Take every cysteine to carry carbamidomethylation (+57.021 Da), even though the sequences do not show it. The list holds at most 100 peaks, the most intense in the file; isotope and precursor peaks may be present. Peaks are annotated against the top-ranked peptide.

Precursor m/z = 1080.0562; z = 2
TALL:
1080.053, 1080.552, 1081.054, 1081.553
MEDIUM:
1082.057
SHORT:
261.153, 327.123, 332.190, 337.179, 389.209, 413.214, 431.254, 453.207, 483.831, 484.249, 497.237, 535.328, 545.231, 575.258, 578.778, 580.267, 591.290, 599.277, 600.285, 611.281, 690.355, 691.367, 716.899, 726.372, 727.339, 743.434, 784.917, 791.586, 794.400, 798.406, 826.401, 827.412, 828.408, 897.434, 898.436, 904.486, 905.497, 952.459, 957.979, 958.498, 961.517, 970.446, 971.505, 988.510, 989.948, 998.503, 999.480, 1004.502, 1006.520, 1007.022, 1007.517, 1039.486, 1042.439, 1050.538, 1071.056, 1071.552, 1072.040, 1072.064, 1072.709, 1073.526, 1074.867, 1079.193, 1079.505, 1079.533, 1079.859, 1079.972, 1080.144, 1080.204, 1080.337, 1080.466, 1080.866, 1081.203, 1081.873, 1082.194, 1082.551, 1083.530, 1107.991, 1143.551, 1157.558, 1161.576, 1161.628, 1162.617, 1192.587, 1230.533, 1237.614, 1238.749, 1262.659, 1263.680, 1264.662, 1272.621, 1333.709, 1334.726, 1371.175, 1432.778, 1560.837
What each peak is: 261.153 y2; 332.190 y3; 431.254 y4; 591.290 y5; 690.355 y6; 904.486 y8; 1161.628 y11; 1262.659 y12; 1333.709 y13; 1432.778 y14; 716.899 y14++; 1560.837 y15; 957.979 y19++; 1006.520 y20++; 413.214 b4; 484.249 b5; 599.277 b6; 727.339 b7; 826.401 b8; 897.434 b9; 998.503 b10; 1237.614 b13-H2O; 798.406 a8; 1071.056 parent-H2O++; 1080.053 parent++; 580.267 int PPAADQ; 600.285 b6 isotope; 898.436 b9 isotope; 905.497 y8 isotope; 1007.022 y20++ isotope; 1007.517 y20++ 2nd isotope; 1071.552 parent-H2O++ isotope
ID: FPPAADQVATGTVTIVCVANK, probability 0.99
PTMs: only the fixed ones | Formula: C95H155N25O30S | Share of listed intensity explained: 31% | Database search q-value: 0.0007 | Measured neutral mass: 2158.098 Da | Peptide ends: one end was not made by the enzyme

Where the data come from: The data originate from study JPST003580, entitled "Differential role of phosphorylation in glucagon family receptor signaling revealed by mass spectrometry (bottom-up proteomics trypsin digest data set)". Sample: Homo sapiens. Recorded for this sample: strain: FreeStyle 293-F; material: cells; treatment: vehicle (DMSO); time: 10 min. Proteins were subjected to digestion with trypsin.